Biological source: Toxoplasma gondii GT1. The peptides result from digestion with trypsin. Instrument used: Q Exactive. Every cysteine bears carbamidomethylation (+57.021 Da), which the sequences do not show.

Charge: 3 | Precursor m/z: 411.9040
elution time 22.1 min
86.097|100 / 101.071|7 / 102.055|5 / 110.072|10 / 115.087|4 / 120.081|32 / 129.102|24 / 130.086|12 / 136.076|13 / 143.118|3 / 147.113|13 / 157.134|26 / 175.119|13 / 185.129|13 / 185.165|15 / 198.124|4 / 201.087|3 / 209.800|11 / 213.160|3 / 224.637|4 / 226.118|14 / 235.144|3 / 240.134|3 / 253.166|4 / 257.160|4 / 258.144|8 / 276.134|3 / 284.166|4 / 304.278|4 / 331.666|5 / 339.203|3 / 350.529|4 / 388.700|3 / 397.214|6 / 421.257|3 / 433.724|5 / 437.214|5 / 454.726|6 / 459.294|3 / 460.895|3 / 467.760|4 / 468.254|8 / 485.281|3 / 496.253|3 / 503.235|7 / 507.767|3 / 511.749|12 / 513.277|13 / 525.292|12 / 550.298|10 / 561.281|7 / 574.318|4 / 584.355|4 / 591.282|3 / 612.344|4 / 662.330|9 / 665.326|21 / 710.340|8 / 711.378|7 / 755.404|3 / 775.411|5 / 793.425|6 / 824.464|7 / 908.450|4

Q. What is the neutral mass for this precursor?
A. M = (m/z − 1.00728) × 3 = 1232.690 Da.

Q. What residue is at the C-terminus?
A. The residue is lysine (K).

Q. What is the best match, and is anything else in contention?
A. LAPQIHDAIQK
Est. probability: 99%
Also possible: none

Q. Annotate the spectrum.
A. 147.113 = y1 | 459.294 = y4 | 574.318 = y5 | 711.378 = y6 | 824.464 = y7 | 525.292 = y9++ | 350.529 = y9+++ | 185.129 = b2 | 775.411 = b7 | 129.102 = y1-H2O | 130.086 = y1-NH3 | 257.160 = y2-H2O | 258.144 = y2-NH3 | 467.760 = y8-H2O++ | 468.254 = y8-NH3++ | 157.134 = a2 | 198.124 = int. PQ-CO | 226.118 = int. PQ | 339.203 = int. PQI | 437.214 = int. IHDA | 662.330 = int. PQIHDA | 86.097 = immonium L/I | 101.071 = immonium Q | 110.072 = immonium H